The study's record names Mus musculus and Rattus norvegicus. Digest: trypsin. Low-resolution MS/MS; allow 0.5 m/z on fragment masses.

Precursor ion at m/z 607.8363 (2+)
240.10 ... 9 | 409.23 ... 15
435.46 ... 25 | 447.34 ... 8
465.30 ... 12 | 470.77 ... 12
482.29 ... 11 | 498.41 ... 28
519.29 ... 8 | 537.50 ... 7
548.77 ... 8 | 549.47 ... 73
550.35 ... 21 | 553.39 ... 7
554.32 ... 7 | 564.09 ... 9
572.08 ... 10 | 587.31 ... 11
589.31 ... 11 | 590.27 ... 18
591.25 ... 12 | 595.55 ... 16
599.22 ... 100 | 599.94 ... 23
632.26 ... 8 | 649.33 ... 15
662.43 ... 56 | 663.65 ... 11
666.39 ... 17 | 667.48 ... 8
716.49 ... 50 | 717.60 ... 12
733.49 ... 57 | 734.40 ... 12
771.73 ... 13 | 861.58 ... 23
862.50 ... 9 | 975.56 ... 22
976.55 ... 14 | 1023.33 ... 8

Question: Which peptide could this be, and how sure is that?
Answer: [Gln->pyro-Glu]-QKNQAINFLR (confidence 99%)

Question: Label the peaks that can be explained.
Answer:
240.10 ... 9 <b2> | 409.23 ... 15 <n/a>
435.46 ... 25 <y3> | 447.34 ... 8 <n/a>
465.30 ... 12 <b4-NH3> | 470.77 ... 12 <n/a>
482.29 ... 11 <b4> | 498.41 ... 28 <n/a>
519.29 ... 8 <n/a> | 537.50 ... 7 <n/a>
548.77 ... 8 <n/a> | 549.47 ... 73 <y4>
550.35 ... 21 <y4 13C> | 553.39 ... 7 <b5>
554.32 ... 7 <n/a> | 564.09 ... 9 <n/a>
572.08 ... 10 <n/a> | 587.31 ... 11 <n/a>
589.31 ... 11 <n/a> | 590.27 ... 18 <n/a>
591.25 ... 12 <n/a> | 595.55 ... 16 <n/a>
599.22 ... 100 <p-H2O++> | 599.94 ... 23 <n/a>
632.26 ... 8 <n/a> | 649.33 ... 15 <b6-NH3>
662.43 ... 56 <y5> | 663.65 ... 11 <n/a>
666.39 ... 17 <b6> | 667.48 ... 8 <b6 13C>
716.49 ... 50 <y6-NH3> | 717.60 ... 12 <y6-NH3 13C>
733.49 ... 57 <y6> | 734.40 ... 12 <y6 13C>
771.73 ... 13 <n/a> | 861.58 ... 23 <y7>
862.50 ... 9 <y7 13C> | 975.56 ... 22 <y8>
976.55 ... 14 <y8 13C> | 1023.33 ... 8 <n/a>

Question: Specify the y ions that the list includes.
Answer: y3, y4, y5, y6, y7 and y8.